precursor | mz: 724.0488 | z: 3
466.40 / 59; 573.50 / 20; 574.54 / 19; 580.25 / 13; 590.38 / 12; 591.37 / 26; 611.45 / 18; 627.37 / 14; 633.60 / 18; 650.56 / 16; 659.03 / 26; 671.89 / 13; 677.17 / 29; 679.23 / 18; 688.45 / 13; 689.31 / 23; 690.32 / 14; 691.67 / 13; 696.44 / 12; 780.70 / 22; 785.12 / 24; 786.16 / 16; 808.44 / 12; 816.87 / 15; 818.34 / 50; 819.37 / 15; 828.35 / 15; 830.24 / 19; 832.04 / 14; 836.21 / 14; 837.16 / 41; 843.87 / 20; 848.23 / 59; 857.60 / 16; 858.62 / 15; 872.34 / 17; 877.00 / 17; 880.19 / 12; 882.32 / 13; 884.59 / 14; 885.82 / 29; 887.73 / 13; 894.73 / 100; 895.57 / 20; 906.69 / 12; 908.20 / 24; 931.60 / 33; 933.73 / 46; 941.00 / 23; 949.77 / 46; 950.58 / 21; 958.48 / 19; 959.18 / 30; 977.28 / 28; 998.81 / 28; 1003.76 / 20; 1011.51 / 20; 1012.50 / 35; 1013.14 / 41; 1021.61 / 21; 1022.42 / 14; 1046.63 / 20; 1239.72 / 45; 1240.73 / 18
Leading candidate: [+27.9949]-ILQDIDRELDLVERESAK
Probability: 85%
Not ruled out: something else, 15%
Mods: formylation on the N-terminus
Calculated mass: 2169.1277 Da
Error: -1.5 ppm
Explained intensity: 40%
Bonds covered: 12 of 17
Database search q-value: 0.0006
Residues the ladder does not order: I1-L2, D6-E8, V12-E13, R14-E15
Peaks accounted for:
466.40 / 59 y8^2; 573.50 / 20 ?; 574.54 / 19 ?; 580.25 / 13 ?; 590.38 / 12 y5; 591.37 / 26 ?; 611.45 / 18 b5; 627.37 / 14 ?; 633.60 / 18 ?; 650.56 / 16 ?; 659.03 / 26 ?; 671.89 / 13 ?; 677.17 / 29 b11^2 or y17^3; 679.23 / 18 ?; 688.45 / 13 ?; 689.31 / 23 ?; 690.32 / 14 ?; 691.67 / 13 ?; 696.44 / 12 ?; 780.70 / 22 y13^2; 785.12 / 24 ?; 786.16 / 16 ?; 808.44 / 12 ?; 816.87 / 15 ?; 818.34 / 50 y7; 819.37 / 15 y7 13C; 828.35 / 15 ?; 830.24 / 19 ?; 832.04 / 14 ?; 836.21 / 14 ?; 837.16 / 41 y14^2; 843.87 / 20 ?; 848.23 / 59 ?; 857.60 / 16 ?; 858.62 / 15 ?; 872.34 / 17 ?; 877.00 / 17 ?; 880.19 / 12 ?; 882.32 / 13 ?; 884.59 / 14 ?; 885.82 / 29 ?; 887.73 / 13 ?; 894.73 / 100 y15^2; 895.57 / 20 ?; 906.69 / 12 ?; 908.20 / 24 ?; 931.60 / 33 y8; 933.73 / 46 b15^2; 941.00 / 23 ?; 949.77 / 46 ?; 950.58 / 21 ?; 958.48 / 19 y16^2; 959.18 / 30 ?; 977.28 / 28 b16^2; 998.81 / 28 ?; 1003.76 / 20 ?; 1011.51 / 20 b8; 1012.50 / 35 b17^2; 1013.14 / 41 ?; 1021.61 / 21 ?; 1022.42 / 14 ?; 1046.63 / 20 y9; 1239.72 / 45 b10; 1240.73 / 18 b10 13C

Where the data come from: Species in the dataset: Mus musculus and Rattus norvegicus. The sample: material: brain membrane fraction; treatment: affinity purification with anti-RTN4R; method: Orbitrap Elite, CID top10. Proteins were proteolysed with trypsin. Fragment masses are of low resolution, good to about 0.5 m/z.